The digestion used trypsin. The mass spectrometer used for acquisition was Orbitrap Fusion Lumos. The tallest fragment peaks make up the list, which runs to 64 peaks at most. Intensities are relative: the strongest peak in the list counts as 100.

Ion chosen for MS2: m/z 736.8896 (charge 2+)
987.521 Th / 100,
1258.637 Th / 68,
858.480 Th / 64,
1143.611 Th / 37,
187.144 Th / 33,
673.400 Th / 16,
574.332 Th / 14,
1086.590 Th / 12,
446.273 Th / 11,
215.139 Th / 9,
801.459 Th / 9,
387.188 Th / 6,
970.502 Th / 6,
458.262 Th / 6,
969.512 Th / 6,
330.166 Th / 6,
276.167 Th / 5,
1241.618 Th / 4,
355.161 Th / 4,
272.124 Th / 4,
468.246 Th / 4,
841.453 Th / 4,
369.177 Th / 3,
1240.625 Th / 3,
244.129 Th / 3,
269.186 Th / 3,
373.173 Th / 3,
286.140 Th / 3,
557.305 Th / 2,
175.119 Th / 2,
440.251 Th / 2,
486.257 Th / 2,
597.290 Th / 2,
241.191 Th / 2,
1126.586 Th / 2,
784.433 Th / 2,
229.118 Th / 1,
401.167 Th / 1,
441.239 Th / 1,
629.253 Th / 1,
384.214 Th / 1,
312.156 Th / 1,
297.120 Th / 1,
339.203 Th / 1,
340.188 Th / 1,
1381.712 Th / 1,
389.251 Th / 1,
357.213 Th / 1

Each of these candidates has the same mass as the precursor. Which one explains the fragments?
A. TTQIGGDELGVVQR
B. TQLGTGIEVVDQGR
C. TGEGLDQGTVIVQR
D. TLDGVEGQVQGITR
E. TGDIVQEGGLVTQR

Answer: D (TLDGVEGQVQGITR). Matched b and y ion counts: 1 for A, 2 for B, 1 for C, 16 for D and 7 for E.

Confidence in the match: 0.99
Annotation: y1 at 175.119, a2 at 187.144, b2 at 215.139, internal-LD at 229.118, internal-DGV at 272.124, y2 at 276.167, internal-LDG at 286.140, b3-H2O at 312.156, b3 at 330.166, b4-H2O at 369.177, b4 at 387.188, y3 at 389.251, internal-DGVE at 401.167, y4 at 446.273, a5 at 458.262, b5-H2O at 468.246, b5 at 486.257, y5-NH3 at 557.305, y5 at 574.332, b6-H2O at 597.290, y6 at 673.400, y7-NH3 at 784.433, y7 at 801.459, y8-NH3 at 841.453, y8 at 858.480, y9-H2O at 969.512, y9-NH3 at 970.502, y9 at 987.521, y10 at 1086.590, y11-NH3 at 1126.586, y11 at 1143.611, y12-H2O at 1240.625, y12-NH3 at 1241.618, y12 at 1258.637